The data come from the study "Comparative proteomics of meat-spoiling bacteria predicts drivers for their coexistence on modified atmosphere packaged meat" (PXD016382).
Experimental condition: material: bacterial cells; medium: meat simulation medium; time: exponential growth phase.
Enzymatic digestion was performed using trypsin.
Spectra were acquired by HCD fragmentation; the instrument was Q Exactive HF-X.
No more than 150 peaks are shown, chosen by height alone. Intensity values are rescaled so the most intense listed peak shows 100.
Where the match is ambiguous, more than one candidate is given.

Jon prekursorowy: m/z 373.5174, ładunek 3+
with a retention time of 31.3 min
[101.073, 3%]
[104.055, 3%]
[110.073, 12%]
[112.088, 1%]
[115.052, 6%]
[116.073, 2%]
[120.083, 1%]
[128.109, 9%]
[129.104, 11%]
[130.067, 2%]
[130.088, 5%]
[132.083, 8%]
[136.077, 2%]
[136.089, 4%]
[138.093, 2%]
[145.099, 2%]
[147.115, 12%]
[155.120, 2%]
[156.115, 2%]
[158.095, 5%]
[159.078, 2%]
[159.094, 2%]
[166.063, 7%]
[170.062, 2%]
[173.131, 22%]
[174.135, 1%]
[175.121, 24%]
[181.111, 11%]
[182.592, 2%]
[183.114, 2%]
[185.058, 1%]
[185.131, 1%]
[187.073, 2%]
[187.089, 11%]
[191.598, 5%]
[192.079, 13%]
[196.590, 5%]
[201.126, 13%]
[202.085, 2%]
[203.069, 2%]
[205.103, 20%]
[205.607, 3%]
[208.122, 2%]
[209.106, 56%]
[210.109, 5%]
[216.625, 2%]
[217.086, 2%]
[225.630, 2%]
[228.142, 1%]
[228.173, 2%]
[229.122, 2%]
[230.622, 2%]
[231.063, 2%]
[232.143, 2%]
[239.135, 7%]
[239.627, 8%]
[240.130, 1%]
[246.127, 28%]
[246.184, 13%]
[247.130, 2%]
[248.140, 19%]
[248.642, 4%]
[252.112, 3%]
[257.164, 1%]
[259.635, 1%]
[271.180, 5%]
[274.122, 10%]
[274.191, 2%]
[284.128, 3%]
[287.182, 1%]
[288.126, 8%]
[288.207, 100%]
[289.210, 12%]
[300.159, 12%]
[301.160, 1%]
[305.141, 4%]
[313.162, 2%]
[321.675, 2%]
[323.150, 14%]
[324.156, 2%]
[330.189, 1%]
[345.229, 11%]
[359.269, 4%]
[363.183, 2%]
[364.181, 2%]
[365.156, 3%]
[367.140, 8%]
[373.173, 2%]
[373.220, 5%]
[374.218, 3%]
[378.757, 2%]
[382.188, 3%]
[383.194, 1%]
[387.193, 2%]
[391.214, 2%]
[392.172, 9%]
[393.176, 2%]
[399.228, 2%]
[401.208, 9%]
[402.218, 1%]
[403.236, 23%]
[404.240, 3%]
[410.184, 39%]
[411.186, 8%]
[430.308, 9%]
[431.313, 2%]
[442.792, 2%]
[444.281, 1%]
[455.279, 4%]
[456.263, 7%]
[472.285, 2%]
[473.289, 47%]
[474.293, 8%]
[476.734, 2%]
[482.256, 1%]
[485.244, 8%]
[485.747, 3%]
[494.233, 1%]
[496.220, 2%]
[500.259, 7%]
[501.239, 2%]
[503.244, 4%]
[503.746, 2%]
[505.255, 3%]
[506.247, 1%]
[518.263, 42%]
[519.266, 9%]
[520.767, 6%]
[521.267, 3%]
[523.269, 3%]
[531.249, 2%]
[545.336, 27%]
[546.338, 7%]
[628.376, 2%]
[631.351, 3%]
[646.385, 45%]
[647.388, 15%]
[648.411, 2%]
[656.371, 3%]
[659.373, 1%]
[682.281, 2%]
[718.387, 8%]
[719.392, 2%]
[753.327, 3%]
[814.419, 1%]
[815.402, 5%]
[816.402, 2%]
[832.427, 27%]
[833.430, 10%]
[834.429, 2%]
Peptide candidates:
* EVGSDLDDIR (90%)
Elemental formula: C45H75N13O20; Theoretical neutral mass: 1117.5251 Da; Precursor mass error: +4.7 ppm; Intensity explained: 23%; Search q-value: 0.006
Assignments: 175.121 -> y1, 288.207 -> y2, 403.236 -> y3, 518.263 -> y4, 259.635 -> y4^2, 631.351 -> y5, 229.122 -> b2, 158.095 -> y1-NH3, 271.180 -> y2-NH3, 501.239 -> y4-NH3, 815.402 -> y7-H2O, 201.126 -> a2, 112.088 -> imm(R-NH3), 289.210 -> y2+i, 404.240 -> y3+i, 519.266 -> y4+i, 816.402 -> y7-H2O+i